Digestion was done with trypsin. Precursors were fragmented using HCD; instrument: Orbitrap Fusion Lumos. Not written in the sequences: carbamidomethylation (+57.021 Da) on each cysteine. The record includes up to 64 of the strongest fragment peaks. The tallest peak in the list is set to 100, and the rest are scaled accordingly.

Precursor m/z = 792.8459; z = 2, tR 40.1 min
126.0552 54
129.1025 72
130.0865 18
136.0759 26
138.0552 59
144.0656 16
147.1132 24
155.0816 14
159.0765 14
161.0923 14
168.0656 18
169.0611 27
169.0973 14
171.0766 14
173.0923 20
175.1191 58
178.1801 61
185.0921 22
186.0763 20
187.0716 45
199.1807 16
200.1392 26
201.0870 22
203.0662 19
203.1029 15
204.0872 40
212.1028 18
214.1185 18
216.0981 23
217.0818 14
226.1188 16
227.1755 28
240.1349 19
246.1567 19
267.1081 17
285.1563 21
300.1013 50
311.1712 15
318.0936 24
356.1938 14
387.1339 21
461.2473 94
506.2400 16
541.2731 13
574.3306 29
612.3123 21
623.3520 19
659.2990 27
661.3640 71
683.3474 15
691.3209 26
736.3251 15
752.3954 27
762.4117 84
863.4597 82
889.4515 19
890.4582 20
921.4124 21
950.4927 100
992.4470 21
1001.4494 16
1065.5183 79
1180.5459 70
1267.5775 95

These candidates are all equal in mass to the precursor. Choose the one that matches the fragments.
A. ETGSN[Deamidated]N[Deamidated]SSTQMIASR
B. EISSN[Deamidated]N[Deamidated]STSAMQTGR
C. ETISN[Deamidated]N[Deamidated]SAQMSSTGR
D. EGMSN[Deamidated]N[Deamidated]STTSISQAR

Which one? D, EGMSN[Deamidated]N[Deamidated]STTSISQAR.

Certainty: 99%
Explained peaks: a2+ at 159.08 | b2-H2O+ at 169.06 | y1+ at 175.12 | internal TT-H2O at 185.09 | b2+ at 187.07 | internal SN[Deamidated] at 203.07 | internal TT at 203.10 | internal SQ at 216.10 | y2+ at 246.16 | b3-H2O+ at 300.10 | internal SN[Deamidated]N[Deamidated] at 318.09 | b4-H2O+ at 387.13 | y4+ at 461.25 | y5+ at 574.33 | y6+ at 661.36 | y7+ at 762.41 | y8+ at 863.46 | y9+ at 950.49 | y10+ at 1065.52 | y11+ at 1180.55 | y12+ at 1267.58